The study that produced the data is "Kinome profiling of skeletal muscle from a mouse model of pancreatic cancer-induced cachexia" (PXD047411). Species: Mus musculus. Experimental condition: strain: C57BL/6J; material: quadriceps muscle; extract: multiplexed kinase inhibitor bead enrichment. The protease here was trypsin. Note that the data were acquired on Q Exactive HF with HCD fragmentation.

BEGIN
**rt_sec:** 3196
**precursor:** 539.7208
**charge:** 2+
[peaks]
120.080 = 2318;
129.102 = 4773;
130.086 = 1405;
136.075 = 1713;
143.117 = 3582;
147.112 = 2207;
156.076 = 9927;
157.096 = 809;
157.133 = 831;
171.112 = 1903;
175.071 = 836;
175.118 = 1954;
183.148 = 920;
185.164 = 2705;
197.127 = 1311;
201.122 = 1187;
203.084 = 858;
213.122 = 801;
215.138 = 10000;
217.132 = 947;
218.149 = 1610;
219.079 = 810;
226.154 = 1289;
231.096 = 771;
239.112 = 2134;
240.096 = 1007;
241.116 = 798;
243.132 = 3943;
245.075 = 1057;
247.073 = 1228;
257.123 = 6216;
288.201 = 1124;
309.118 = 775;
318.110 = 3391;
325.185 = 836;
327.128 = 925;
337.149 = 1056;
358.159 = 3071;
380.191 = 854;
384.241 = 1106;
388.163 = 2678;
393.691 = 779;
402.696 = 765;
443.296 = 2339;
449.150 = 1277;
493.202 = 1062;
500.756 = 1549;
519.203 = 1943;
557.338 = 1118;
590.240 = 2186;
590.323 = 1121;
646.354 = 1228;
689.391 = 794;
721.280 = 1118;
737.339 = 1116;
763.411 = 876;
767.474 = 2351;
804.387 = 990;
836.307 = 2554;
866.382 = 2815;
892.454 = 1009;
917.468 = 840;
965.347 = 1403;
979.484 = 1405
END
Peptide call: IEDMAMMTH (0.50); else LEDMAMMTH (0.50)
Precursor neutral mass: 1077.427 Da
Peak assignments (first sequence): a2 (215.138) | y1 (156.076) | y2 (257.123) | b2 (243.132) | int. DMA (318.110) | b3 (358.159) | y3 (388.163) | y7 (836.307) | y5 (590.240) | y2-H2O (239.112) | y4 (519.203) | y8 (965.347) | int. DMAM (449.150) | y6 (721.280)